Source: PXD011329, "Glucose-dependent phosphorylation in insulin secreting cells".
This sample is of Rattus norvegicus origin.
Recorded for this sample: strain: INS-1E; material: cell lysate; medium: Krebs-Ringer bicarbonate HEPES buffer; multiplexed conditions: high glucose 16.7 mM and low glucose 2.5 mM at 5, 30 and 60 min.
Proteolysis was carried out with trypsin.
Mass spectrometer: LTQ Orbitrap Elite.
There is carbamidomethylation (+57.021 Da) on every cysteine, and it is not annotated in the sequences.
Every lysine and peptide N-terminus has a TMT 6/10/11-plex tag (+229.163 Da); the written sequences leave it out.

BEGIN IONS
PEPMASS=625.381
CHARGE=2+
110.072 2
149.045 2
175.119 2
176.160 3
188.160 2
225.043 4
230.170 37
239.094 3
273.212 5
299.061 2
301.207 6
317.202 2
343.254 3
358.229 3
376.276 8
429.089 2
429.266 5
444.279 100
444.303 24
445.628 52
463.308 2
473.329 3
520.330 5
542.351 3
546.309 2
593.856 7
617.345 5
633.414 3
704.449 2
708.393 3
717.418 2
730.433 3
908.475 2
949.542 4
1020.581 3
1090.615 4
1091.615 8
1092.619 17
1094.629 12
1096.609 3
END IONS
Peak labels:
- 376.276: y1 +K
- 463.308: y2 +S
- 520.330: y3 +G
- 633.414: y4 +L
- 704.449: y5 +A
- 301.207: b1 +A
- 358.229: b2 +G
- 546.309: b4 +ST
- 617.345: b5 +A
- 730.433: b6 +L
- 273.212: a1
- 230.170: intact tag
Best match: AGSTALGSK
Certainty: 0.90
Alternative assignments: nothing close
Modified residues: only the fixed ones | Chemical formula: C48[13C]8H98N12[15N]2O17 | Share of listed intensity explained: 22% | Bonds covered: 7 of 8